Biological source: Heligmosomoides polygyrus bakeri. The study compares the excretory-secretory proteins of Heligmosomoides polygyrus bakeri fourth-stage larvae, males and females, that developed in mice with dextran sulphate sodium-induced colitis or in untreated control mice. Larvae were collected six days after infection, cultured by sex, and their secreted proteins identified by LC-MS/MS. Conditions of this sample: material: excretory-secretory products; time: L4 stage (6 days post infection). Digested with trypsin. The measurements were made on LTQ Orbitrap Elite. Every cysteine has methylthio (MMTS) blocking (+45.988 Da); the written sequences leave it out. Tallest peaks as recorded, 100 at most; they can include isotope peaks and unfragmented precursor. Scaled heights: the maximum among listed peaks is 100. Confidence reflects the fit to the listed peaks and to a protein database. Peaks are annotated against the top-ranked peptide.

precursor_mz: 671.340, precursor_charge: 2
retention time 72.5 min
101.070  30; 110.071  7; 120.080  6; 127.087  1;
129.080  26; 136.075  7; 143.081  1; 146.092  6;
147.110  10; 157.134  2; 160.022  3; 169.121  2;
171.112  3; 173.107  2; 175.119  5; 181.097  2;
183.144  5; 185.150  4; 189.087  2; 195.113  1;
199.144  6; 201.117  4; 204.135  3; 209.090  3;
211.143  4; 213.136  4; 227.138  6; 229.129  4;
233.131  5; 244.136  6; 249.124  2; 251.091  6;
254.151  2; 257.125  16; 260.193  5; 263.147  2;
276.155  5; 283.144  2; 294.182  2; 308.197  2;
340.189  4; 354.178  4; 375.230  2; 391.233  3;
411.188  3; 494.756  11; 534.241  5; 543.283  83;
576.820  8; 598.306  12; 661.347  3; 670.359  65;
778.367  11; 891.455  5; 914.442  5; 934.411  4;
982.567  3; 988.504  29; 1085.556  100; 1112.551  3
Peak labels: 147.110 is y(1) +K; 276.155 is y(2) +E; 534.241 is y(4) +EE; 778.367 is y(6) +MI; 891.455 is y(7) +I; 988.504 is y(8) +P; 494.756 is y(8)++; 1085.556 is y(9) +P; 543.283 is y(9)++; 257.125 is b(3) +GAQ; 354.178 is b(4) +P; 598.306 is y(10)-H2O++; 101.070 is a(2); 229.129 is a(3); 195.113 is int. PP; 211.143 is int. PI; 308.197 is int. PPI
Best hit: GAQPPIMIEEEK
Chance of being right: 99%
Close rivals: none close
Calculated monoisotopic mass: 1340.6646 Da | Bond coverage: 7 of 11 | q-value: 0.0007 | Neutral mass: 1340.665 Da | Cleavage: one end was not made by the enzyme | Order not shown by the fragments: G1-Q3, M7-I8